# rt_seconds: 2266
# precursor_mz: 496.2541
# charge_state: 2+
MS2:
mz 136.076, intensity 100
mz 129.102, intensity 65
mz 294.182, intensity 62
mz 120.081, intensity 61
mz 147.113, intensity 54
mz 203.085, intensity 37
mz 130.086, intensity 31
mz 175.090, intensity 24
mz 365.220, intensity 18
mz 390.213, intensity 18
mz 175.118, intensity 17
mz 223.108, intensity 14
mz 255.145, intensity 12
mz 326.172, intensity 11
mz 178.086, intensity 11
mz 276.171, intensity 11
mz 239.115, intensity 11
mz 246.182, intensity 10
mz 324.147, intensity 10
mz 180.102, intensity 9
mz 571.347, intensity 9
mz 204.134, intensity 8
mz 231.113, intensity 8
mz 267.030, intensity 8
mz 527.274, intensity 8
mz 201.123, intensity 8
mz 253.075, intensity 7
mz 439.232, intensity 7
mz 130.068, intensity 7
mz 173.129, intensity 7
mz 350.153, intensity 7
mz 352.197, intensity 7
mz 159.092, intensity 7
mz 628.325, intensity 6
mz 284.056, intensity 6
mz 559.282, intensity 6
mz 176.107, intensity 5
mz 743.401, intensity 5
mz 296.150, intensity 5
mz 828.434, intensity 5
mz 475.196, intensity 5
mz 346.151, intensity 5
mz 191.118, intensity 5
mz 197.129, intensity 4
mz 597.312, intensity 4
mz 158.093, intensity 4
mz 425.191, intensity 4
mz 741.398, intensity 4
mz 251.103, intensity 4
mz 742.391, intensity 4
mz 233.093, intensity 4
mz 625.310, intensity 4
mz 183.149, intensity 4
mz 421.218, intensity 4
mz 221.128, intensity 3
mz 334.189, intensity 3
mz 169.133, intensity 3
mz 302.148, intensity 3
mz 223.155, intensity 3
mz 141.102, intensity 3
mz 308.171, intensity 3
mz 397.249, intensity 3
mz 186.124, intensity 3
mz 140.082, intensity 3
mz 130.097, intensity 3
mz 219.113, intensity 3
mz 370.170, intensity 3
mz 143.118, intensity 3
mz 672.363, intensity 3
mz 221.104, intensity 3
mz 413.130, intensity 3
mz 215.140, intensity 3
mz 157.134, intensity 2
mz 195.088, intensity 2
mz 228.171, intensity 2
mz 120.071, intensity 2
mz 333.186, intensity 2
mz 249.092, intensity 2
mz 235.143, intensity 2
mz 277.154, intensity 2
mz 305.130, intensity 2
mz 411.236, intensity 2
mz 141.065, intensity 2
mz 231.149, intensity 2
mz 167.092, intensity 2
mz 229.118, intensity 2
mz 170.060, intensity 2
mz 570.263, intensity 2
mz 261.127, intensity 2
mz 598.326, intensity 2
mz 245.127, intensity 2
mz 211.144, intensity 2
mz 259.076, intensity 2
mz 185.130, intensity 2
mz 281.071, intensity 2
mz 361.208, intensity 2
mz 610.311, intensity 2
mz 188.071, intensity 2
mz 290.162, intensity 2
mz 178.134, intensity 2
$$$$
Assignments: 147.113: y1 +K, 204.134: y2 +G, 390.213: y3 +W, 527.274: y4 +H, 628.325: y5 +T, 741.398: y6 +L, 828.434: y7 +S, 251.103: b2 +YS, 129.102: y1-H2O, 130.086: y1-NH3, 186.124: y2-H2O, 610.311: y5-H2O, 233.093: b2-H2O, 223.108: a2, 334.189: internal LTH-H2O, 352.197: internal LTH, 425.191: internal THW, 439.232: internal SLTH, 136.076: immonium Y, 159.092: immonium W
Peptide call: YSLTHWGK [confident, 99%]
Elemental formula: C47H66N12O12
Monoisotopic mass: 990.4923 Da
Precursor error: +1.3 ppm
Share of listed intensity explained: 40%
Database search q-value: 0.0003
Protein: Toxin (PMIP32, B1VJ73)
Position in protein: 19-26
Species: Proteus mirabilis
Order not fixed by the main ion series: none

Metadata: Species in the dataset: Candida albicans and Proteus mirabilis HI4320. The protease used was trypsin. Run on Q Exactive HF.